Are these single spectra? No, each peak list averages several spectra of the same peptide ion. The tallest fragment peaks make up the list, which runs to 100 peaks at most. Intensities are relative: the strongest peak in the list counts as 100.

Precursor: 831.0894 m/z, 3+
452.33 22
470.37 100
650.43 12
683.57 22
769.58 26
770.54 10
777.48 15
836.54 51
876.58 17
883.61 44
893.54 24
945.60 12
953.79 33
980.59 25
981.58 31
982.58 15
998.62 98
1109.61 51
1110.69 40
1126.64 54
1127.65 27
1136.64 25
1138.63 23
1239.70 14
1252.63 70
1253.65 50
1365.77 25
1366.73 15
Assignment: GDVNSIHIGSGTNIQDNSLVHVSK (0.99)
Theoretical neutral mass: 2490.2463 Da
Intensity explained: 87%
Cleavages seen: 11 of 23
Stretches of unproven order: G1-I6, H7-I8, G11-T12, S18-V20, H21-K24
Ions assigned:
m/z 452.33: y4-H2O or y12^3
m/z 470.37: y4
m/z 683.57: b14^2
m/z 769.58: y7
m/z 770.54: y7 iso1
m/z 836.54: b8
m/z 883.61: y8
m/z 893.54: b9
m/z 953.79: y18^2
m/z 980.59: b10
m/z 981.58: y9-NH3
m/z 982.58: y9-NH3 iso1
m/z 998.62: y9
m/z 1109.61: y10-NH3
m/z 1126.64: y10
m/z 1127.65: y10 iso1
m/z 1138.63: b12
m/z 1239.70: y11
m/z 1252.63: b13
m/z 1253.65: b13 iso1
m/z 1365.77: b14
m/z 1366.73: b14 iso1

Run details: The material is from Zea mays. Fragment ions were generated by HCD. Expect fragment mass errors of up to 0.5 m/z.